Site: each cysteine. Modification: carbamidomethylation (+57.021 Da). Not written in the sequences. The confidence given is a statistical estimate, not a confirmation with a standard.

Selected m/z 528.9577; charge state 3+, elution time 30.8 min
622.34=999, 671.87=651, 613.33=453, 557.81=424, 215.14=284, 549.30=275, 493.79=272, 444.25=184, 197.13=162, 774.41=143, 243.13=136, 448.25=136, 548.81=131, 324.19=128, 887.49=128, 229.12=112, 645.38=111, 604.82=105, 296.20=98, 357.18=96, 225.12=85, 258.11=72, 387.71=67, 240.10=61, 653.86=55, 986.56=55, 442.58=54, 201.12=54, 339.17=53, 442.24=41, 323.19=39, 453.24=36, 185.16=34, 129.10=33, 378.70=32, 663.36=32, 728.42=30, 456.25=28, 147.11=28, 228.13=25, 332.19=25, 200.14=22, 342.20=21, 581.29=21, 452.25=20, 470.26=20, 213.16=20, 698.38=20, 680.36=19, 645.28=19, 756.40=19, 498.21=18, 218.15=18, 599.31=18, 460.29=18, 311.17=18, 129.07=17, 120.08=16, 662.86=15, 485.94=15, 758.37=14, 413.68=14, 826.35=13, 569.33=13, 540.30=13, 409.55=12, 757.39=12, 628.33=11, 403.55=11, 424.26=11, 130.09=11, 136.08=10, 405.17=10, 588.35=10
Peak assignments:
- y1, 147.11
- y2, 218.15
- y3, 332.19
- y4, 460.29
- y5, 588.35
- y6++, 323.19
- y7, 774.41
- y7++, 387.71
- y8, 887.49
- y8++, 444.25
- y9, 986.56
- y9++, 493.79
- y10++, 557.81
- y11++, 622.34
- y12++, 671.87
- y12+++, 448.25
- y13++, 728.42
- y13+++, 485.94
- b2, 243.13
- b3, 342.20
- b5, 599.31
- b6, 698.38
- y1-H2O, 129.10
- y1-NH3, 130.09
- y2-H2O, 200.14
- y2-NH3, 201.12
- y7-H2O, 756.40
- y7-NH3, 757.39
- y7-H2O++, 378.70
- y10-H2O++, 548.81
- y10-NH3++, 549.30
- y11-H2O++, 613.33
- y12-NH3++, 663.36
- b2-H2O, 225.12
- b3-H2O, 324.19
- b4-H2O, 453.24
- b5-H2O, 581.29
- b6-H2O, 680.36
- a2, 215.14
- int LV-CO, 185.16
- int LV, 213.16
- int QV, 228.13
- int VE, 229.12
- int EQ-H2O, 240.10
- int EQ, 258.11
- int VEQ-H2O, 339.17
- int VEQ, 357.18
- int QKNA, 442.24
- int VEQV, 456.25
- int LVEQ, 470.26
Peptide call: ELVEQVIEGQKNAK
Chance of being right: 99%
Matched intensity: 87%; Bonds covered: 13 of 13; Residues whose order the peaks leave open: none

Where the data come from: Recorded for this sample: run type: standard. Fragmentation was carried out by HCD. No biological sample was used; the peptides were synthesised.